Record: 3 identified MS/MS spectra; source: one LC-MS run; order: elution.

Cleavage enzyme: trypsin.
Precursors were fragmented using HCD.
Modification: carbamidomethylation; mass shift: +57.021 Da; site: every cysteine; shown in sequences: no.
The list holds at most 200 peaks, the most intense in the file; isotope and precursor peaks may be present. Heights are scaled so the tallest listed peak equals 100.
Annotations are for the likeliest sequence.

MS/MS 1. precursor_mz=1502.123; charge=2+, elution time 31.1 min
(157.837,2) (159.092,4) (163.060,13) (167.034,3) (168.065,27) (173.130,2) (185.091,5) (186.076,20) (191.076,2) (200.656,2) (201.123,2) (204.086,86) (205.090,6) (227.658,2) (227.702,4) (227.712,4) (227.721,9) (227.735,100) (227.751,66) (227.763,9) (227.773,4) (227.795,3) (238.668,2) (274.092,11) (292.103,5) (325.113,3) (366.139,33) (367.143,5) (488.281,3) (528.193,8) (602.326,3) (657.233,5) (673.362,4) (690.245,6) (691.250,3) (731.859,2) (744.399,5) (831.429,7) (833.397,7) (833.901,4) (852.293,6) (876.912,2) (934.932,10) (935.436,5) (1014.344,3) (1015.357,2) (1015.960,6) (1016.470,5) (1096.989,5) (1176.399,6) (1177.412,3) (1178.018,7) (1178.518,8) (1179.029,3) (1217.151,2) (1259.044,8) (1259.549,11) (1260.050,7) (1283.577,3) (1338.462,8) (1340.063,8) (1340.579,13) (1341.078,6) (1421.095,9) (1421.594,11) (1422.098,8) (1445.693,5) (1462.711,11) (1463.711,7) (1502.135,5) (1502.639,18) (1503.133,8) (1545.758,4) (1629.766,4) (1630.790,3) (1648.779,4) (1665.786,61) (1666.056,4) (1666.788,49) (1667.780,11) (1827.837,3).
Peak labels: 488.28 is y4, 602.33 is y5 +N, 673.36 is y6 +A, 744.40 is y7 +A, 831.43 is y8 +S, 201.12 is b2 +SL, 173.13 is a2, 168.07 is oxonium HexNAc-2H2O, 186.08 is oxonium HexNAc-H2O, 204.09 is oxonium HexNAc, 366.14 is oxonium HexHexNAc, 528.19 is oxonium Hex2HexNAc, 1015.96 is Y2+Fuc++, 1827.84 is Y1+Fuc, 159.09 is immonium W, 205.09 is oxonium HexNAc M+1, 367.14 is oxonium HexHexNAc M+1, 1016.47 is Y2+Fuc++ M+1
Candidate peptides:
  SLWNM(ox)SAANNNIK, glycosylated (about 1525 Da of glycan, composition uncertain) (prob. 90%)
Precursor neutral mass: 3002.231 Da

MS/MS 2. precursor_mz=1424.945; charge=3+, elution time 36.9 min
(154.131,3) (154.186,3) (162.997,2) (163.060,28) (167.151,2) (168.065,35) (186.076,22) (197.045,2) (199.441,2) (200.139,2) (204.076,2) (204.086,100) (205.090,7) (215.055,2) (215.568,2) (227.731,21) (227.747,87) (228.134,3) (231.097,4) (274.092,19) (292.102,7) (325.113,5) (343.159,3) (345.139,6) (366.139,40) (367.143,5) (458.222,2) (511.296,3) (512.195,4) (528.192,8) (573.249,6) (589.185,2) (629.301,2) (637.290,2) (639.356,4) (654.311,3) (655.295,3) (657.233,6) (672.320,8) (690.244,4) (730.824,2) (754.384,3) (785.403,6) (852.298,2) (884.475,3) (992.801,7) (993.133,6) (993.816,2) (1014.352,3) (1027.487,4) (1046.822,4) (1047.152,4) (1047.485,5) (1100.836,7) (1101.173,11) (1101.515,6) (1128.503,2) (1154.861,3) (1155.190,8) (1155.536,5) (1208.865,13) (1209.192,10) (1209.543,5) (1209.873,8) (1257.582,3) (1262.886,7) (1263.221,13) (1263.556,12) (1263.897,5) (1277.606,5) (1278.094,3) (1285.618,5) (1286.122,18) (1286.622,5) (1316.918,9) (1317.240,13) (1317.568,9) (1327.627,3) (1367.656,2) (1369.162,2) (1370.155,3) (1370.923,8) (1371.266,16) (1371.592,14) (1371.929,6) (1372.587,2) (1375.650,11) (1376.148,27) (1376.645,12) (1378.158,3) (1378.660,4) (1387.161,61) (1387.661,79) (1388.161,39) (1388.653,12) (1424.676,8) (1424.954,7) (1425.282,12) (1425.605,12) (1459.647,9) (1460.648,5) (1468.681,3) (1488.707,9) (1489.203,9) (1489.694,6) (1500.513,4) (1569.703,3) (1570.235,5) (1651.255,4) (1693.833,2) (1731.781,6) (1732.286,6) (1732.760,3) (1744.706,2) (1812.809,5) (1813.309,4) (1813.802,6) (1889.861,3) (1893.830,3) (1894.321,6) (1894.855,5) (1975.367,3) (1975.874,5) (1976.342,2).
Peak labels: 511.30 is y4, 639.36 is y5 +Q, 754.38 is y6 +D, 1027.49 is y8 +SW, 1257.58 is y10 +TE, 629.30 is y10++, 1459.65 is y12 +SD, 231.10 is b2 +TE, 345.14 is b3 +N, 458.22 is b4 +L, 573.25 is b5 +D, 672.32 is b6 +V, 785.40 is b7 +I, 884.48 is b8 +V, 654.31 is b6-H2O, 655.30 is b6-NH3, 168.07 is oxonium HexNAc-2H2O, 186.08 is oxonium HexNAc-H2O, 204.09 is oxonium HexNAc, 366.14 is oxonium HexHexNAc, 528.19 is oxonium Hex2HexNAc, 992.80 is Y2+++, 1046.82 is Y3+++, 1100.84 is Y4+++, 1154.86 is Y5+++, 1285.62 is Y0++, 1387.16 is Y1++, 1488.71 is Y2++, 1569.70 is Y3++, 1731.78 is Y5++, 200.14 is int(NL-CO), 228.13 is int(NL), 343.16 is int(NLD), 205.09 is oxonium HexNAc M+1, 367.14 is oxonium HexHexNAc M+1, 993.13 is Y2+++ M+1, 1047.15 is Y3+++ M+1, 1047.49 is Y3+++ M+2, 1101.17 is Y4+++ M+1, 1101.52 is Y4+++ M+2, 1155.19 is Y5+++ M+1, 1387.66 is Y1++ M+1, 1388.16 is Y1++ M+2, 1388.65 is Y1++ M+3, 1460.65 is y12 M+1, 1489.20 is Y2++ M+1, 1489.69 is Y2++ M+2, 1732.29 is Y5++ M+1
Candidate peptides:
  TENLDVIVNISDTESWDQHVQK with an N-glycan of about 1703 Da, composition not settled (prob. 90%)
Precursor neutral mass: 4271.813 Da

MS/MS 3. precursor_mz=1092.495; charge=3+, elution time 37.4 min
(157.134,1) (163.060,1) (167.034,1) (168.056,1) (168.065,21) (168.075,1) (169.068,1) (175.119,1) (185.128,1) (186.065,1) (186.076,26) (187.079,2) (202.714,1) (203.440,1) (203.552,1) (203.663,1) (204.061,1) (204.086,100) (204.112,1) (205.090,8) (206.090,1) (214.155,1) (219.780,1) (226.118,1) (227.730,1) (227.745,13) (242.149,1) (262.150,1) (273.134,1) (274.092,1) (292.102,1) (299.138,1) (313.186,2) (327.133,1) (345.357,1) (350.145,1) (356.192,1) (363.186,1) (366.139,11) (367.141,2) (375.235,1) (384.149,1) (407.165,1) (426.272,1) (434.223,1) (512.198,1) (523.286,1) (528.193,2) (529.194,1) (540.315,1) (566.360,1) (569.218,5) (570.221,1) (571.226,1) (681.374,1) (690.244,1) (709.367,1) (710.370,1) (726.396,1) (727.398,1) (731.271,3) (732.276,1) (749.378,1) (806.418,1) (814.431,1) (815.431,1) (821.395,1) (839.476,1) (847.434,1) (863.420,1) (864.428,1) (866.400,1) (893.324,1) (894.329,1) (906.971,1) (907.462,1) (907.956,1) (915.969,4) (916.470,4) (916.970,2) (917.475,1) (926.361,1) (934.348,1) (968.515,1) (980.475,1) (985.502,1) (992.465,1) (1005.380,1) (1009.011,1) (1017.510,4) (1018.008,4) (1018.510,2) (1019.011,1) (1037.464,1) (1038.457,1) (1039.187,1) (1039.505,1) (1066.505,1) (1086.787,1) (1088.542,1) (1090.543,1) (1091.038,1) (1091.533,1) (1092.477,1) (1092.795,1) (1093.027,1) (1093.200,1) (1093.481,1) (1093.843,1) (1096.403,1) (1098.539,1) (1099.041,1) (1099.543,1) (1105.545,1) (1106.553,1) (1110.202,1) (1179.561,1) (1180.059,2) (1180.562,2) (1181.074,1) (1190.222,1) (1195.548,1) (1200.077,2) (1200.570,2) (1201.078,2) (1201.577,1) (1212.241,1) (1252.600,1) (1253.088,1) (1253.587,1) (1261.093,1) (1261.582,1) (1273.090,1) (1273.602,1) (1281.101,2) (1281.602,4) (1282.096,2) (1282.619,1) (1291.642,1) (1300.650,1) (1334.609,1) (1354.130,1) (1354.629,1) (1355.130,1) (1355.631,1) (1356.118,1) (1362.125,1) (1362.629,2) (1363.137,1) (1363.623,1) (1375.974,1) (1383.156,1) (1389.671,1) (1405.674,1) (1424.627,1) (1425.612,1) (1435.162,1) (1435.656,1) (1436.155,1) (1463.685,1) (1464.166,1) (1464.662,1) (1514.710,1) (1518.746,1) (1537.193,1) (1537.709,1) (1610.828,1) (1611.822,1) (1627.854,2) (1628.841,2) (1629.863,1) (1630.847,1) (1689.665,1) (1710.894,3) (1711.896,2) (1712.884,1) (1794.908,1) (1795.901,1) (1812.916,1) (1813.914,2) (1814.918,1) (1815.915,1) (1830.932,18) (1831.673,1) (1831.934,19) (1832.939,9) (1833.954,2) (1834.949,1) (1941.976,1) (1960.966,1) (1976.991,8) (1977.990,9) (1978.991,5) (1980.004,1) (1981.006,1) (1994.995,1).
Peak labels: 175.12 is y1 +R, 262.15 is y2 +S, 313.19 is b3 +ALQ, 168.07 is oxonium HexNAc-2H2O, 186.08 is oxonium HexNAc-H2O, 204.09 is oxonium HexNAc, 366.14 is oxonium HexHexNAc, 528.19 is oxonium Hex2HexNAc, 915.97 is Y1++, 1017.51 is Y2++, 1179.56 is Y4++, 1627.85 is Y0, 1830.93 is Y1, 1976.99 is Y1+Fuc, 214.16 is int(LQ-CO), 242.15 is int(LQ), 356.19 is int(QLN), 169.07 is oxonium HexNAc-2H2O M+1, 187.08 is oxonium HexNAc-H2O M+1, 205.09 is oxonium HexNAc M+1, 367.14 is oxonium HexHexNAc M+1, 529.19 is oxonium Hex2HexNAc M+1, 916.47 is Y1++ M+1, 916.97 is Y1++ M+2, 917.48 is Y1++ M+3, 1018.01 is Y2++ M+1, 1018.51 is Y2++ M+2, 1019.01 is Y2++ M+3, 1180.06 is Y4++ M+1, 1180.56 is Y4++ M+2, 1831.93 is Y1 M+1, 1832.94 is Y1 M+2, 1833.95 is Y1 M+3, 1977.99 is Y1+Fuc M+1, 1978.99 is Y1+Fuc M+2, 1980.00 is Y1+Fuc M+3
Candidate peptides:
  ALQLNWLENGN(HexNAc5Hex3Fuc1)LSR (prob. 90%)
Chemical formula: C135H219N27O66
Precursor neutral mass: 3274.463 Da